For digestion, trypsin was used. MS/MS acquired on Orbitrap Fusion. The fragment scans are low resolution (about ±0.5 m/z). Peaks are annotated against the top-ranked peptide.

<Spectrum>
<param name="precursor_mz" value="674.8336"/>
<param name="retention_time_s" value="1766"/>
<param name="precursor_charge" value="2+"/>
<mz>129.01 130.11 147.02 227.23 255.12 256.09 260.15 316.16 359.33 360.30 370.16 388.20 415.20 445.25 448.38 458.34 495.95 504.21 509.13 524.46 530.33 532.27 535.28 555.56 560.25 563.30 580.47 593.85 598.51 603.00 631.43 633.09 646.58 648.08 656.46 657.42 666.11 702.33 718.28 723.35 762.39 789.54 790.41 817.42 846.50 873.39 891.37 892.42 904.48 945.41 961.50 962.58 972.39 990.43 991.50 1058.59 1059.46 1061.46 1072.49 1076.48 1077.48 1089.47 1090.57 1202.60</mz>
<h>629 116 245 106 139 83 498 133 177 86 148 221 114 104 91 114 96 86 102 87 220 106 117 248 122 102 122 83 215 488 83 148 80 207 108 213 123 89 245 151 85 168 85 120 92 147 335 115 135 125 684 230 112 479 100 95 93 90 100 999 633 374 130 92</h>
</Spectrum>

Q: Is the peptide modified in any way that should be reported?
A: Negative.

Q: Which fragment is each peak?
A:
147.02 y(1)
260.15 y(2)
359.33 y(3)
458.34 y(4)
789.54 y(7)
904.48 y(8)
961.50 y(9)
1076.48 y(10)
603.00 y(11) 2+
646.58 y(12) 2+
388.20 b(4)
445.25 b(5)
560.25 b(6)
762.39 b(8)
891.37 b(9)
990.43 b(10)
1089.47 b(11)
1202.60 b(12)
129.01 y(1)-H2O
656.46 y(6)-H2O
657.42 y(6)-NH3
255.12 b(3)-H2O
370.16 b(4)-H2O
873.39 b(9)-H2O
972.39 b(10)-H2O
1072.49 b(11)-NH3
532.27 a(6)
1061.46 a(11)
666.11 prec-H2O 2+
790.41 y(7) isotope
892.42 b(9) isotope
962.58 y(9) isotope
991.50 b(10) isotope
1077.48 y(10) isotope
1090.57 b(11) isotope

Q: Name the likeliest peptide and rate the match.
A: GSKDGDDSEVVLK - secure, 99%

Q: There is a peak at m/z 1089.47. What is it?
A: That peak, m/z 1089.47, is b(11): the first 11 residues (GSKDGDDSEVV), charge 1+.